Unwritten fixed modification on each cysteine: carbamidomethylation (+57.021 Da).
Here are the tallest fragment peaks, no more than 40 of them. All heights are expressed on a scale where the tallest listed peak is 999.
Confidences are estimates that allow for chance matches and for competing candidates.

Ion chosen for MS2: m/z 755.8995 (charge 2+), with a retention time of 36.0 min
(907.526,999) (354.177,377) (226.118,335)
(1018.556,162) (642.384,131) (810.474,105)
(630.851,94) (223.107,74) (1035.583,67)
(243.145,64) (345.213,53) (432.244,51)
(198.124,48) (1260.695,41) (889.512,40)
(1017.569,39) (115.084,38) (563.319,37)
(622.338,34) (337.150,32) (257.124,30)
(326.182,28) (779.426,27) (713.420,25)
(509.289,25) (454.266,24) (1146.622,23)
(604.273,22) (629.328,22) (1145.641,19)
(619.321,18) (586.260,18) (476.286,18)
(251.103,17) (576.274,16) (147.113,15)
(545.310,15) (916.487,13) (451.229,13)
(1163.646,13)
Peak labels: y1 +K 147.113; y3 +PT 345.213; y4 +S 432.244; y6 +PI 642.384; y7 +A 713.420; y8 +P 810.474; y9 +P 907.526; y9++ 454.266; y10 +Q 1035.583; y11 +Q 1163.646; y12 +P 1260.695; y12++ 630.851; b2 +SY 251.103; b5 +PQQ 604.273; y9-H2O 889.512; y10-H2O 1017.569; y10-NH3 1018.556; y10-H2O++ 509.289; y11-H2O 1145.641; y11-NH3 1146.622; y12-NH3++ 622.338; b5-H2O 586.260; a2 223.107; a5 576.274; PQ-CO internal 198.124; PQ internal 226.118; QQ internal 257.124; PQQ internal 354.177; PQQP internal 451.229; PPAPI internal 476.286; PPAPIS internal 563.319; PQQPPA internal 619.321
Proposed peptide: SYPQQPPAPISPTK, almost certain
Mods: none; Calculated monoisotopic mass: 1509.7827 Da; Mass error: +1.1 ppm; Cleavages seen: 10 of 13; Source protein: Nicotinamide-nucleotide adenylyltransferase (SMACR_08788, A0A8S8ZFN5); Precursor neutral mass: 1509.784 Da; Order taken from the database: S1-Y2, P9-I10, P12-T13

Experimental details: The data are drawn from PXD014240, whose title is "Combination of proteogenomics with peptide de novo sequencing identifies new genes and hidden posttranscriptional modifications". Sample from Sordaria macrospora. Experimental condition: strain: R19027 (wild type); genotype: wild type; genome: PRJNA391581; material: mycelium; time: 7 days; medium: BMM liquid medium; method: trypsin digestion, pH 8. Protease for the digest: trypsin.